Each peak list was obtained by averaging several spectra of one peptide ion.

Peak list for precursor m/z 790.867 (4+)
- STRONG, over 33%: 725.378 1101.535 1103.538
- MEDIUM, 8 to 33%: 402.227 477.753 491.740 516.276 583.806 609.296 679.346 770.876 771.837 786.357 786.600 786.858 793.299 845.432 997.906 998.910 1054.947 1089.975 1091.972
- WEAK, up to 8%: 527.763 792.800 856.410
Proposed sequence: PGLHGFHVHALGDTTNGC(cam)MSTGPHYNPASK [good]
Mods: carbamidomethylation on C18 | Matched intensity: 48% | Backbone bonds with an ion: 9 of 29 | Order not shown by the fragments: P1-F6, H7-V8, A10-L11, G12-T15, N16-G17, C18-H24, P27-K30
Labelled peaks:
- 402.227: y4
- 491.740: b9 2+
- 516.276: y5
- 527.763: y10-NH3 2+
- 583.806: b11 2+
- 609.296: b6
- 679.346: y6
- 770.876: b15 2+
- 786.357: precursor-H2O 4+
- 786.600: precursor-NH3 4+
- 786.858: precursor-NH3 4+ isotope
- 845.432: b8
- 856.410: b17 2+
- 997.906: y19 2+
- 1089.975: y21 2+

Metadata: The sample was taken from Zea mays. Fragmentation mode: CID.